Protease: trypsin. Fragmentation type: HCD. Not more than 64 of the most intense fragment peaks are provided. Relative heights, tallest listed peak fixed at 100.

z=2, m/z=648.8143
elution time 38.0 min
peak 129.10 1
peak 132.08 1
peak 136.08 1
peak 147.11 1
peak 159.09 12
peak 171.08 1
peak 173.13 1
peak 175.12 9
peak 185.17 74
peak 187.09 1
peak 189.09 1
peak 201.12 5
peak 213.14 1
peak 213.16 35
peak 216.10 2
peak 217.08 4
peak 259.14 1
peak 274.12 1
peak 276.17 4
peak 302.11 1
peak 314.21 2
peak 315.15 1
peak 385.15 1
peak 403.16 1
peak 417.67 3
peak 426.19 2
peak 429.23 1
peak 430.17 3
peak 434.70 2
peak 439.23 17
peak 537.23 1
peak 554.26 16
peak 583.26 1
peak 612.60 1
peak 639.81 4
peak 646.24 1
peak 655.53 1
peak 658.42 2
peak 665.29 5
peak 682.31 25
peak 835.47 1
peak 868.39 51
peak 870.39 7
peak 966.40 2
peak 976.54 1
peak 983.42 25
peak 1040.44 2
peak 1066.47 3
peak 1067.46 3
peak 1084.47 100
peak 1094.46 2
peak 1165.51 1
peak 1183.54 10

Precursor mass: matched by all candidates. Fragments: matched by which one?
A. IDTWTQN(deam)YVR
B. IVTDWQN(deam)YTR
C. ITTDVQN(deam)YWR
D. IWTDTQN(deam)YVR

B, namely IVTDWQN(deam)YTR. b and y ions that find a matching peak: 2 for A, 13 for B, 2 for C and 2 for D.

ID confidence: 0.99
Fragment ions: 136.08 = imm Y, 159.09 = imm W, 173.13 = int VT-CO, 175.12 = y1, 185.17 = a2, 189.09 = int TD-CO, 201.12 = int VT, 213.16 = b2, 217.08 = int TD, 259.14 = y2-NH3, 274.12 = int DW-CO, 276.17 = y2, 302.11 = int DW, 314.21 = b3, 315.15 = int WQ, 385.15 = int TDW-H2O, 403.16 = int TDW, 426.19 = y6-NH3^2+, 429.23 = b4, 430.17 = int DWQ, 434.70 = y6^2+, 439.23 = y3, 537.23 = y4-NH3, 554.26 = y4, 583.26 = y9-H2O^2+, 639.81 = prec-H2O^2+, 665.29 = y5-NH3, 682.31 = y5, 868.39 = y6, 966.40 = y7-NH3, 983.42 = y7, 1084.47 = y8, 1183.54 = y9